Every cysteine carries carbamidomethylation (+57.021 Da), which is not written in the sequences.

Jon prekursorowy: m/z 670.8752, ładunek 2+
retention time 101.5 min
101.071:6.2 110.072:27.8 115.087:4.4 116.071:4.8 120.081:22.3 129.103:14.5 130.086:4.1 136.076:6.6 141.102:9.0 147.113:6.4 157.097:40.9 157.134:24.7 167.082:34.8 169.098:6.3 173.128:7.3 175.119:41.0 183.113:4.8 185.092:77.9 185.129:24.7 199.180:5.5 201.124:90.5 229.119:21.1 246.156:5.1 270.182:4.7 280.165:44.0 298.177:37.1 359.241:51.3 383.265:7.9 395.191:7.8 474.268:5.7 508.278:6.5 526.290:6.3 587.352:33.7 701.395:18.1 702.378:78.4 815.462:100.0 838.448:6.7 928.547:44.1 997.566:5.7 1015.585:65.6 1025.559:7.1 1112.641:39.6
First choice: DLPSIIDIDAIR
Posterior probability: 99%
Modifications: none
Elemental formula: C59H101N15O20
Calculated mass: 1339.7347 Da
Explained intensity: 79%
Backbone bonds with an ion: 9 of 11
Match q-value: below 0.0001
Residues the ladder does not order: D1-L2, A10-I11
Labelled peaks: y1+ = 175.119, y3+ = 359.241, y4+ = 474.268, y5+ = 587.352, y6+ = 702.378, y7+ = 815.462, y8+ = 928.547, y9+ = 1015.585, y10+ = 1112.641, b2+ = 229.119, b5+ = 526.290, y9-H2O+ = 997.566, b4-H2O+ = 395.191, b5-H2O+ = 508.278, a2+ = 201.124, a3+ = 298.177, int PS-CO = 157.097, int AI-CO = 157.134, int PS-H2O = 167.082, int PS = 185.092, int AI = 185.129

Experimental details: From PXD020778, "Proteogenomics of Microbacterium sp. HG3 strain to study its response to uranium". Species sampled: Microbacterium sp. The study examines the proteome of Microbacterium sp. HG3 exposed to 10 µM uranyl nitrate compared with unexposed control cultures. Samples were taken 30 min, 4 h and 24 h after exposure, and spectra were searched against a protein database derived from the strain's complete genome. enzyme=trypsin. Instrument | Q Exactive HF.